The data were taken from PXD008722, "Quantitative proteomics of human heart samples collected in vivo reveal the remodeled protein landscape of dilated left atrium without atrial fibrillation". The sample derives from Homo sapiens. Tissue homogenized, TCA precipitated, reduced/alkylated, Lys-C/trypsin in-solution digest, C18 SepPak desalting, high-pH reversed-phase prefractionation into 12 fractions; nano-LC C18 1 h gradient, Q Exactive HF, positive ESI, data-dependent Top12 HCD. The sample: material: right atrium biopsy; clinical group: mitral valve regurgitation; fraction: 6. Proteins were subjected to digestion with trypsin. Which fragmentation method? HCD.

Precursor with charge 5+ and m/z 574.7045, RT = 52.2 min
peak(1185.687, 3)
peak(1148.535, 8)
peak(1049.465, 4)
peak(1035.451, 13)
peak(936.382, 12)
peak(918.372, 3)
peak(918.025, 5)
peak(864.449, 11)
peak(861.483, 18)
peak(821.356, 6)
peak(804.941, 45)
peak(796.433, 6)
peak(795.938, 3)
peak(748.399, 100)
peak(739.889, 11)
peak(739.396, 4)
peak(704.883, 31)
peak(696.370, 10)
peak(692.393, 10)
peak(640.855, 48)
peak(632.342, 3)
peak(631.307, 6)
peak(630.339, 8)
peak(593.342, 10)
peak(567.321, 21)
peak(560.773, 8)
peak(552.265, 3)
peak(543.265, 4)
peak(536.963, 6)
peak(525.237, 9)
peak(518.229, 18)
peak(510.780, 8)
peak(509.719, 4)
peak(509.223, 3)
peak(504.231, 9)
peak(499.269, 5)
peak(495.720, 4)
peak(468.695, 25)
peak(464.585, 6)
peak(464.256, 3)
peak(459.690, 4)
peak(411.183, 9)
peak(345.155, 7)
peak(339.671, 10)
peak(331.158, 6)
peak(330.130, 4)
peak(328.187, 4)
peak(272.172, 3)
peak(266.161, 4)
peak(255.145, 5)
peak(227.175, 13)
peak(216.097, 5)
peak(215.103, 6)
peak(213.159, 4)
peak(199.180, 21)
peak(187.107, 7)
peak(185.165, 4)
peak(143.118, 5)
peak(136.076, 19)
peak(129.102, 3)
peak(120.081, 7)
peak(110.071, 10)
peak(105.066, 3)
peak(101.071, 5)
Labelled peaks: 748.399 y13++; 640.855 y11++; 804.941 y14++; 704.883 y12++; 468.695 b7++; 567.321 y10++; 199.180 int(LL-CO); 136.076 immonium Y; 518.229 b8++; 861.483 y15++; 227.175 int(LL); 1035.451 b8+; 936.382 b7+; 864.449 y8+; 739.889 y13-NH3++; 110.071 immonium H; 696.370 y12-NH3++; 411.183 b6++; 1148.535 b9+; 510.780 y9++; 630.339 y6+; 120.081 immonium F; 187.107 int(DV-CO); 345.155 b5-NH3++; 536.963 y14+++; 631.307 b10++; 821.356 b6+; 215.103 int(DV); 796.433 y14-NH3++; 499.269 y13+++; 216.097 int(SQ); 918.025 y16++; 255.145 y2-NH3+; 101.071 immonium Q; 739.396 y13-H2O++; 330.130 int(DDV); 266.161 b2+; 543.265 b4+; 185.165 int(VL-CO); 459.690 b7-H2O++; 213.159 int(VL); 328.187 int(DVL); 509.719 b8-NH3++; 272.172 y2+; 509.223 b8-H2O++; 795.938 y14-H2O++; 632.342 y11-NH3++; 918.372 b7-H2O+
Best candidate: HKYNYDDVLLLSQFIRPHGGMLPR
Confidence: 99%
Molecular formula: C131H201N37O34S | Calculated mass: 2868.4857 Da | Precursor error: +0.1 ppm | Intensity explained: 86% | Bonds covered: 15 of 23 | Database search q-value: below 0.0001 | Protein: Large ribosomal subunit protein mL66 (MRPS18A, Q9NVS2) | Residues: 79-102 | Organism: Homo sapiens | Measured neutral mass: 2868.486 Da | Residues the ladder does not order: H1-K2, Y3-N4, Y5-D6, P17-H18, G19-L22, P23-R24